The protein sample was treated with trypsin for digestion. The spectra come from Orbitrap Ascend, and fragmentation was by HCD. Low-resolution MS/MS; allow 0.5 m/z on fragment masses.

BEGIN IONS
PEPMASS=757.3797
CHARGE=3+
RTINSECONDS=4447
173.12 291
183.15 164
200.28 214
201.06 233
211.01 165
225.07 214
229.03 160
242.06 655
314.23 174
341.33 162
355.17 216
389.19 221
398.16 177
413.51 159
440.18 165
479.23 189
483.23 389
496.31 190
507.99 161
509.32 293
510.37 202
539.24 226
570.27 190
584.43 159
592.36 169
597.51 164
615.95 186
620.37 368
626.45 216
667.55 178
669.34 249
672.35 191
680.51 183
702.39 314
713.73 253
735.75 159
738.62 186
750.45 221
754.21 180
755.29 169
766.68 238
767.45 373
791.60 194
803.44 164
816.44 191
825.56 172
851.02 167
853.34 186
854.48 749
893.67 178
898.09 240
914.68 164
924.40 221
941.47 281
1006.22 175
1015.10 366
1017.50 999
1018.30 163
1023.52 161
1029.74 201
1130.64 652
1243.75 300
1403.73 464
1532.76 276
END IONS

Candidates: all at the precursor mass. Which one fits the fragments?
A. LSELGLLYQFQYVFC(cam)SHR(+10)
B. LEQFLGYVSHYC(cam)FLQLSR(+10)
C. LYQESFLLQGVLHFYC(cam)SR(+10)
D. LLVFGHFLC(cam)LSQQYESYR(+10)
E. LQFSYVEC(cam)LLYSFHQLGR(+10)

E.

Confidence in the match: almost certain
Identified fragments:
- y(8)+, 1017.50
- y(7)+, 854.48
- y(2)+ or b(2)+, 242.06
- y(9)+, 1130.64
- y(11)+, 1403.73
- y(4)+, 483.23
- y(6)+, 767.45
- y(5)+, 620.37
- y(16)++ or b(16)++, 1015.10
- y(11)++, 702.39
- y(10)+, 1243.75
- y(8)++, 509.32
- y(15)++, 941.47
- y(12)+, 1532.76
- y(14)++, 898.09
- y(6)-NH3+, 750.45
- b(3)+, 389.19
- y(3)+, 355.17
- b(2)-NH3+ or y(2)-NH3+, 225.07
- y(13)++, 816.44
- b(16)-H2O++ or y(16)-H2O++, 1006.22
- y(8)+ 13C, 1018.30